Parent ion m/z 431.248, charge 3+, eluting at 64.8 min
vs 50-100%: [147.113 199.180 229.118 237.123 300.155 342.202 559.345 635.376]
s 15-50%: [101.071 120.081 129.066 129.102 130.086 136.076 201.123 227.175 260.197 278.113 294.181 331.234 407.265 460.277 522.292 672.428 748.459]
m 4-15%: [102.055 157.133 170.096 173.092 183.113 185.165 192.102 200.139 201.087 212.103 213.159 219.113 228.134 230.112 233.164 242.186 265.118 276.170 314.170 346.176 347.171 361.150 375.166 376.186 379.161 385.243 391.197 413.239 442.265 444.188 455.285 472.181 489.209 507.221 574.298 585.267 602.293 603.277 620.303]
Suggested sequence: GATYNIIVEALK, 0.99
PTMs: none; Molecular formula: C59H98N14O18; Calculated monoisotopic mass: 1290.7184 Da; Share of listed intensity explained: 52%; Protein match: Fibronectin (FN1, Q28377); Location: 2256-2267; Protein's organism: Equus caballus; Neutral mass: 1290.722 Da
Fragment annotation: 147.113 (y1); 342.202 (int. IVE); 559.345 (y5); 300.155 (int. VEA); 129.102 (y1-H2O); 136.076 (imm(Y)); 101.071 (a2); 130.086 (y1-NH3); 331.234 (y3); 260.197 (y2); 460.277 (y4); 129.066 (b2); 672.428 (y6); 379.161 (int. TYN); 413.239 (int. IVEA); 489.209 (b5-H2O); 602.293 (b6-H2O); 230.112 (b3); 442.265 (y4-H2O); 361.150 (int. TYN-H2O); 212.103 (b3-H2O); 620.303 (b6); 507.221 (b5); 455.285 (int. IIVE); 603.277 (b6-NH3); 242.186 (y2-H2O); 102.055 (imm(E)); 375.166 (b4-H2O); 391.197 (int. YNI); 314.170 (int. EAL)

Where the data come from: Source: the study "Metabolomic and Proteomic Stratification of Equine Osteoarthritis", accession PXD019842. Sample: Equus caballus. The sample: material: synovial fluid; extract: ProteoMiner depleted. Digestion enzyme: trypsin. Instrument | Q Exactive.